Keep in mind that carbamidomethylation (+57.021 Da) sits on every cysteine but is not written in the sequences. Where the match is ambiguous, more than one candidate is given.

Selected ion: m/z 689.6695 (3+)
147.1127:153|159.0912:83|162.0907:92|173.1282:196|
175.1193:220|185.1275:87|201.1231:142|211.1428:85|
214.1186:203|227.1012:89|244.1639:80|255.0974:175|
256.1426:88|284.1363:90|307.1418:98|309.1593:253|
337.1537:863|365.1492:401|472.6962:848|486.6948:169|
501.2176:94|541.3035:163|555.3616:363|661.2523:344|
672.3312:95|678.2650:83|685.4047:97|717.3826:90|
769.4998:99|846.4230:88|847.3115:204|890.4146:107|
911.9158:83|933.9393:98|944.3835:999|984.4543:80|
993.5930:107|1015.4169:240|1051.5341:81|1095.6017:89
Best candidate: VTTTESVTDYYTLPIGIR with a calcium ion in place of two protons (+37.947 Da) (unlocalised)
Est. probability: 0.40
Observed mass: 2065.987 Da
Fragment assignments: {"a(2)+": 173.1282, "y(1)+": 175.1193, "b(2)+": 201.1231, "y(5)+": 555.3616, "y(7)+": 769.4998, "y(16)++": 933.9393, "y(17)++": 984.4543, "y(9)+": 1095.6017}

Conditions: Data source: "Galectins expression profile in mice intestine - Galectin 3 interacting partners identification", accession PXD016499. Sample from Mus musculus. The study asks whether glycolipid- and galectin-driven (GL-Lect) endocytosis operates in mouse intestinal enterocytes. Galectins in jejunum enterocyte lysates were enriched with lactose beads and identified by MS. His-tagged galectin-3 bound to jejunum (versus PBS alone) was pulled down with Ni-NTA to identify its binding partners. Conditions of this sample: strain: C57BL/6; material: jejunum enterocytes. Peptides were generated by digestion with trypsin. Fragmentation mode: HCD.